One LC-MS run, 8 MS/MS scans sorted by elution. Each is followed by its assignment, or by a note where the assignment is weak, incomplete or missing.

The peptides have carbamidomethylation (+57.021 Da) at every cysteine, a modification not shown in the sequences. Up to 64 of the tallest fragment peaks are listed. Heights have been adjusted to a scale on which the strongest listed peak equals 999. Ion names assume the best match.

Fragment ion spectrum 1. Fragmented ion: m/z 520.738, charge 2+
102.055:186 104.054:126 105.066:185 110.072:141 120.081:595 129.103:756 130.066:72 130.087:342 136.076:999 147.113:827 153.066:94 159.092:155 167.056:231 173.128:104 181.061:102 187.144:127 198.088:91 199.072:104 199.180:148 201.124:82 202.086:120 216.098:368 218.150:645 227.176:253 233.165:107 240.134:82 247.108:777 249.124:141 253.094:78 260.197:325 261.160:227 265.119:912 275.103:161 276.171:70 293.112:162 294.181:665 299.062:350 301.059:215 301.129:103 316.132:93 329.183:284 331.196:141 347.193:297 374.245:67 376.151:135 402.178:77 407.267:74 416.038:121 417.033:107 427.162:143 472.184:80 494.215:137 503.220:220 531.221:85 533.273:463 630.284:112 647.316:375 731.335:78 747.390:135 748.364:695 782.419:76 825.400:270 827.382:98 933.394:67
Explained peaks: [(147.113, "y1"), (218.150, "y2"), (347.193, "y3"), (533.273, "y4"), (647.316, "y5"), (748.364, "y6"), (293.112, "b2"), (129.103, "y1-H2O"), (130.087, "y1-NH3"), (201.124, "y2-NH3"), (329.183, "y3-H2O"), (630.284, "y5-NH3"), (731.335, "y6-NH3"), (275.103, "b2-H2O"), (376.151, "b3-H2O"), (102.055, "a1"), (265.119, "a2"), (198.088, "internal TN-H2O"), (216.098, "internal TN"), (301.129, "internal NW"), (316.132, "internal WE"), (402.178, "internal TNW"), (531.221, "internal TNWE"), (136.076, "Imm-Y"), (159.092, "Imm-W")]
Candidates:
* EYTNWEAK | 99%
Modifications: none
Explained intensity: 54%
Bond coverage: 6 of 7
Residues whose order the peaks leave open: E1-Y2

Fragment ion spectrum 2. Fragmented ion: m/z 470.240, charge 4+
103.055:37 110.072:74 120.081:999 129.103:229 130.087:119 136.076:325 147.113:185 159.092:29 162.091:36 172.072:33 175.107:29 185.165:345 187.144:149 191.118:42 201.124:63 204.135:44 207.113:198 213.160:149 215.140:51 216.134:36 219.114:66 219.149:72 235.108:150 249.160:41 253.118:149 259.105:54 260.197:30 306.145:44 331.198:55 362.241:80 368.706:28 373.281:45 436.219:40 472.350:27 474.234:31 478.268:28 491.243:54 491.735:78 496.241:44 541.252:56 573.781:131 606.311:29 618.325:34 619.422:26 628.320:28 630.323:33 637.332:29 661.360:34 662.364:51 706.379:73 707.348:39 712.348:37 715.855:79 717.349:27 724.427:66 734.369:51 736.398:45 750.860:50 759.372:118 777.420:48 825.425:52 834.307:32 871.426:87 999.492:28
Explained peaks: [(147.113, "y1"), (362.241, "y3"), (606.311, "y5"), (734.369, "y6"), (871.426, "y7"), (436.219, "y7²⁺"), (999.492, "y8"), (573.781, "y9²⁺"), (630.323, "y10²⁺"), (715.855, "y12²⁺"), (759.372, "y13²⁺"), (213.160, "b2"), (618.325, "b6"), (129.103, "y1-H2O"), (130.087, "y1-NH3"), (717.349, "y6-NH3"), (491.243, "y8-H2O²⁺"), (491.735, "y8-NH3²⁺"), (707.348, "y12-NH3²⁺"), (750.860, "y13-NH3²⁺"), (185.165, "a2"), (172.072, "internal GN"), (207.113, "internal FS-CO"), (216.134, "internal SK"), (235.108, "internal FS"), (259.105, "internal SGN"), (541.252, "internal FQHQ"), (110.072, "Imm-H"), (120.081, "Imm-F")]
Candidates:
* IVFSGNLFQHQEDSKK with an M+1 precursor | 85%
* IVFSGN[Deamidated]LFQHQEDSKK | 5%
The extra dalton could be deamidation or an isotope peak.
Modifications: none
Explained intensity: 64%
Bond coverage: 11 of 15
Residues whose order the peaks leave open: I1-V2, G5-N6, E12-D13, S14-K15

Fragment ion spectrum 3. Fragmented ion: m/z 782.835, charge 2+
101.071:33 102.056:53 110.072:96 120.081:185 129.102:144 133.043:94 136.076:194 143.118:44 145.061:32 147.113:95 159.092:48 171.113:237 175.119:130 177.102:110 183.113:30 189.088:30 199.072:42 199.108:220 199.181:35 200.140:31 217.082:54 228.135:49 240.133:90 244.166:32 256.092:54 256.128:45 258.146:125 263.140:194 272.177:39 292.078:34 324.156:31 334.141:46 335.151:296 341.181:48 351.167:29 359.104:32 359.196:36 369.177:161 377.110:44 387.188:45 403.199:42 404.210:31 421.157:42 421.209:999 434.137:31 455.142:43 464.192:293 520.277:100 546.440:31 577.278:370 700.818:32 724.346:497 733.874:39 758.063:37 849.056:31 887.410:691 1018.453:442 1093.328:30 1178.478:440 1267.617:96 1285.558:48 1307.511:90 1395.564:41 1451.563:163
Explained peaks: [(175.119, "y1"), (335.151, "y2"), (464.192, "y3"), (577.278, "y4"), (724.346, "y5"), (887.410, "y6"), (1018.453, "y7"), (1178.478, "y8"), (171.113, "b2"), (258.146, "b3"), (387.188, "b4"), (240.133, "b3-H2O"), (369.177, "b4-H2O"), (143.118, "a2"), (359.196, "a4"), (145.061, "internal GS"), (189.088, "internal SE-CO"), (199.072, "internal SE-H2O"), (217.082, "internal SE"), (292.078, "internal CM"), (359.104, "internal SEC-H2O"), (377.110, "internal SEC"), (434.137, "internal GSEC"), (455.142, "internal CMY"), (102.056, "Imm-E"), (120.081, "Imm-F"), (133.043, "Imm-C(cam)"), (136.076, "Imm-Y")]
Candidates:
* LGSECMYFLECR | 99%
Modifications: only the fixed ones
Explained intensity: 59%
Bond coverage: 10 of 11
Residues whose order the peaks leave open: L1-G2

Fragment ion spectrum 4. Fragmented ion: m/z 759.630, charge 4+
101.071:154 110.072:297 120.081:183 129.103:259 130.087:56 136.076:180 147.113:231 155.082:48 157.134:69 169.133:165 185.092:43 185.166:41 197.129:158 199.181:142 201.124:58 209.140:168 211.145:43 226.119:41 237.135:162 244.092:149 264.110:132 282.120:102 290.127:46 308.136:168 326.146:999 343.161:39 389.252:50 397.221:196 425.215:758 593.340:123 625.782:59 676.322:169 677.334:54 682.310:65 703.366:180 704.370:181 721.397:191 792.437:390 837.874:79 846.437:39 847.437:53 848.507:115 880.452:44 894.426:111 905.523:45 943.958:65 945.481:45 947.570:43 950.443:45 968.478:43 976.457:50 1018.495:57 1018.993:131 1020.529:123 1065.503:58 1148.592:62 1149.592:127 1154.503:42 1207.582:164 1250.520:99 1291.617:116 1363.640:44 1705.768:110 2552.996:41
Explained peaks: [(147.113, "y1"), (389.252, "y3"), (593.340, "y5"), (721.397, "y6"), (792.437, "y7"), (905.523, "y8"), (1148.592, "y10"), (1207.582, "y21²⁺"), (326.146, "b3"), (425.215, "b4"), (837.874, "b15²⁺"), (894.426, "b16²⁺"), (943.958, "b17²⁺"), (1065.503, "b19²⁺"), (129.103, "y1-H2O"), (130.087, "y1-NH3"), (704.370, "y6-NH3"), (308.136, "b3-H2O"), (397.221, "a4"), (169.133, "internal VP-CO"), (197.129, "internal VP"), (209.140, "internal HV-CO"), (237.135, "internal HV"), (244.092, "internal DQ"), (343.161, "internal DQV"), (101.071, "Imm-Q"), (110.072, "Imm-H"), (120.081, "Imm-F"), (1149.592, "y10+i")]
Candidates:
* STHVPVGEDQVQHMELVQDLAQGFNKK with an M+1 precursor | 75%
* STHVPVGEDQVQHMELVQ[Deamidated]DLAQGFNKK | 15%

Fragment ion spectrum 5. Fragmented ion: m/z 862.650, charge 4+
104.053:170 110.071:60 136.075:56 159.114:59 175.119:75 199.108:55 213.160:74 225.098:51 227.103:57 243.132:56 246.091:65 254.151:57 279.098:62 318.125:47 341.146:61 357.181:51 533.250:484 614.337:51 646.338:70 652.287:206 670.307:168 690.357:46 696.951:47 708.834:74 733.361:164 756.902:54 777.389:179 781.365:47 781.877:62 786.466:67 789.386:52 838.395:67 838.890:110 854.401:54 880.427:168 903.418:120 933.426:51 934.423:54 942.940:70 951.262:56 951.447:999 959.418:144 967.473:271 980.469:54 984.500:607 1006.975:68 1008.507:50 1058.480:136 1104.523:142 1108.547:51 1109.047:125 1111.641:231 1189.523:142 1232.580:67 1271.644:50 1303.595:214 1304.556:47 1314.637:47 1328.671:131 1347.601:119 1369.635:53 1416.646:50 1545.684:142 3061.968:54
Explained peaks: [(175.119, "y1"), (533.250, "y4"), (646.338, "y5"), (733.361, "y6"), (880.427, "y7"), (967.473, "y8"), (1104.523, "y9"), (1232.580, "y10"), (1347.601, "y11"), (781.365, "y13²⁺"), (838.395, "y14²⁺"), (951.447, "y16²⁺"), (959.418, "b8"), (1058.480, "b9"), (1189.523, "b10"), (1303.595, "b11"), (652.287, "b11²⁺"), (1416.646, "b12"), (708.834, "b12²⁺"), (1545.684, "b13"), (934.423, "b24³⁺"), (318.125, "y2-NH3"), (942.940, "y16-NH3²⁺"), (1006.975, "y17-H2O²⁺"), (159.114, "a2"), (199.108, "internal PT"), (225.098, "internal HS"), (227.103, "internal EP"), (243.132, "internal LE"), (246.091, "internal MN"), (341.146, "internal PEN"), (670.307, "internal PENTLD"), (104.053, "Imm-M"), (110.071, "Imm-H"), (136.075, "Imm-Y"), (838.890, "y14²⁺+i")]
Candidates:
* VSNTQYHEVMNLEPENTLDQHSFSLPTCR with an M+1 precursor | 90%
Modifications: only the fixed ones
Explained intensity: 66%
Bond coverage: 17 of 28
Residues whose order the peaks leave open: V1-E8, P14-E15, T17-L18, P26-C28

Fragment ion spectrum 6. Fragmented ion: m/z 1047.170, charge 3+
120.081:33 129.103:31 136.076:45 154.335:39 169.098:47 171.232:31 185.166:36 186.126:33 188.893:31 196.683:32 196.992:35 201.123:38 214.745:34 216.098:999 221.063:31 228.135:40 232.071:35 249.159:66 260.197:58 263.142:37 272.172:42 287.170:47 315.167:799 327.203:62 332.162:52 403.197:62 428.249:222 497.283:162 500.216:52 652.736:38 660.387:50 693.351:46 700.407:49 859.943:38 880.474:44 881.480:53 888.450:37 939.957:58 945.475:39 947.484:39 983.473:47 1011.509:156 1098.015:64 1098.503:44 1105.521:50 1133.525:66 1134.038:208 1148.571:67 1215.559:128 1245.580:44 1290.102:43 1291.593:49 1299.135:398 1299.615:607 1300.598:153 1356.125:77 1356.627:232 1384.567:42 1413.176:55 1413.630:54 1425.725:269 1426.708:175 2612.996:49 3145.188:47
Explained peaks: [(260.197, "y2"), (660.387, "y6"), (880.474, "y8"), (1011.509, "y9"), (1148.571, "y10"), (939.957, "y17²⁺"), (983.473, "y18²⁺"), (1098.503, "y20²⁺"), (1134.038, "y21²⁺"), (1215.559, "y22²⁺"), (1299.615, "y24²⁺"), (1356.627, "y25²⁺"), (1413.176, "y26²⁺"), (216.098, "b2"), (315.167, "b3"), (428.249, "b4"), (129.103, "y1-H2O"), (693.351, "b7-NH3"), (1300.598, "b13-H2O"), (287.170, "a3"), (169.098, "internal PA"), (201.123, "internal SL"), (228.135, "internal IN"), (327.203, "internal NVI"), (332.162, "internal PAY"), (403.197, "internal PAYA"), (136.076, "Imm-Y")]
Candidates:
* TNVINPAYATESGQTEN[Deamidated]SLHMGYSALEIK | 60%
* TNVINPAYATESGQ[Deamidated]TENSLHMGYSALEIK | 40%
The fragments leave the site open.

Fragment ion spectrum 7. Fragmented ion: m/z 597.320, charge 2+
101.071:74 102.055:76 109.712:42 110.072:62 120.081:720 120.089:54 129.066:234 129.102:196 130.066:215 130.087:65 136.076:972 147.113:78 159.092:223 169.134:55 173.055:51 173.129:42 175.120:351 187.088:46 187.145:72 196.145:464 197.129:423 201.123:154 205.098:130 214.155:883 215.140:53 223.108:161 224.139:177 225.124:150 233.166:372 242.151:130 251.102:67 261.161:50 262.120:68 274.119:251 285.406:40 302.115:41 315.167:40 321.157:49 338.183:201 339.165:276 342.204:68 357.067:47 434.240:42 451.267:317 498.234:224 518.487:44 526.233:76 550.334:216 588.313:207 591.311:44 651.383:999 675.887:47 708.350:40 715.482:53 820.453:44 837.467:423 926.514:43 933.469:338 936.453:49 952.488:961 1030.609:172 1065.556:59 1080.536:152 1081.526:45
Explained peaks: [(175.120, "y1"), (338.183, "y2"), (451.267, "y3"), (550.334, "y4"), (651.383, "y5"), (837.467, "y6"), (952.488, "y7"), (242.151, "b2"), (321.157, "y2-NH3"), (434.240, "y3-NH3"), (224.139, "b2-H2O"), (225.124, "b2-NH3"), (339.165, "b3-H2O"), (526.233, "b4-NH3"), (101.071, "a1"), (214.155, "a2"), (588.313, "precursor-H2O²⁺"), (173.129, "internal TV-CO"), (201.123, "internal TV"), (274.119, "internal N[Deamidated]W-CO"), (302.115, "internal N[Deamidated]W"), (136.076, "Imm-Y"), (159.092, "Imm-W")]
Candidates:
* QIN[Deamidated]WTVLYR | 99%
Modifications: deamidation on N3
Explained intensity: 58%
Bond coverage: 7 of 8
Residues whose order the peaks leave open: Q1-I2

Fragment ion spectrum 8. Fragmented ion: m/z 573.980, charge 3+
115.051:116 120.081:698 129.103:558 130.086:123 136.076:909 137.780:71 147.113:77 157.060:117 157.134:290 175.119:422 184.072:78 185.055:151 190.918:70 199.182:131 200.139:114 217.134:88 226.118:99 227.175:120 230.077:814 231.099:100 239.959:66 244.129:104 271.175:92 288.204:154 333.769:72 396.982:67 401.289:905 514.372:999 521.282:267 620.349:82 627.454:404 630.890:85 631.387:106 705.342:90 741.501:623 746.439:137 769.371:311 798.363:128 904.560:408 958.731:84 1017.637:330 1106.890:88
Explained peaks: [(175.119, "y1"), (288.204, "y2"), (401.289, "y3"), (514.372, "y4"), (627.454, "y5"), (741.501, "y6"), (904.560, "y7"), (1017.637, "y8"), (630.890, "y10²⁺"), (230.077, "b2"), (271.175, "y2-NH3"), (798.363, "b7-H2O"), (199.182, "internal LL-CO"), (227.175, "internal LL"), (231.099, "internal TE"), (244.129, "internal DK"), (136.076, "Imm-Y"), (631.387, "y10²⁺+i")]
Candidates:
* NN[Deamidated]TEDKLYNLLLLR | 60%
* N[Deamidated]NTEDKLYNLLLLR | 35%
The fragments leave the site open.

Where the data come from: This sample is of Homo sapiens origin. The sample: strain: MCF7; material: cell line. The proteins were cleaved with trypsin. Ion dissociation was performed by HCD.